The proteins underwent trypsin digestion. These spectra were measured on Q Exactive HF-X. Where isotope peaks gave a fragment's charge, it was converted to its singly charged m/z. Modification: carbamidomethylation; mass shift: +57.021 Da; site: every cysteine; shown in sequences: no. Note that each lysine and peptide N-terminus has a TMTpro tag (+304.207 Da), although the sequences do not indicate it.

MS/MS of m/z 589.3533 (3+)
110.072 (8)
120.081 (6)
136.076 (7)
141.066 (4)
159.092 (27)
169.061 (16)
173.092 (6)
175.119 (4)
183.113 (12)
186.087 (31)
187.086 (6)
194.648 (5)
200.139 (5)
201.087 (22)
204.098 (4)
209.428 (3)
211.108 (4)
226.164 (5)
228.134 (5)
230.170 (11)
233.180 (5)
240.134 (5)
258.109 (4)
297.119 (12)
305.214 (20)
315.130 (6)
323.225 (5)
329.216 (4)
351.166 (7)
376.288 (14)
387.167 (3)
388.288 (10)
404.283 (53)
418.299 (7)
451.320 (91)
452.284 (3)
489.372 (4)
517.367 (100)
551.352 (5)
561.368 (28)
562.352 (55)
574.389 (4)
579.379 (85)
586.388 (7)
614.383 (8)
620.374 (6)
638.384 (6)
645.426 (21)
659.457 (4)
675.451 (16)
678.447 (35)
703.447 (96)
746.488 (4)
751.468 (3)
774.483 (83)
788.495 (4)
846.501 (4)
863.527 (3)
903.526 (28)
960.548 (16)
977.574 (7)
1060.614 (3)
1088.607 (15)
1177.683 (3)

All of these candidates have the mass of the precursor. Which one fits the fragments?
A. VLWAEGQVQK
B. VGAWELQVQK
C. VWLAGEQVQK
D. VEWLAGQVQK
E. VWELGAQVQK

A
Match counts for b and y ions: 12 for A, 7 for B, 9 for C, 9 for D and 7 for E.

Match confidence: confident, 99%
Fragment ions: 451.320 [y1+]; 226.164 [y1++]; 579.379 [y2+]; 678.447 [y3+]; 863.527 [y5+]; 404.283 [b1+]; 517.367 [b2+]; 703.447 [b3+]; 774.483 [b4+]; 903.526 [b5+]; 960.548 [b6+]; 1088.607 [b7+]; 561.368 [y2-H2O+]; 562.352 [y2-NH3+]; 788.495 [y4-H2O+]; 846.501 [y5-NH3+]; 376.288 [a1+]; 489.372 [a2+]; 675.451 [a3+]; 746.488 [a4+]; 1060.614 [a7+]; 173.092 [int. AE-CO]; 186.087 [int. GQ]; 200.139 [int. QV-CO]; 201.087 [int. AE]; 228.134 [int. QV]; 258.109 [int. AEG]; 297.119 [int. EGQ-H2O]; 315.130 [int. EGQ]; 387.167 [int. WAE]; 159.092 [imm(W)]; 305.214 [cleaved tag]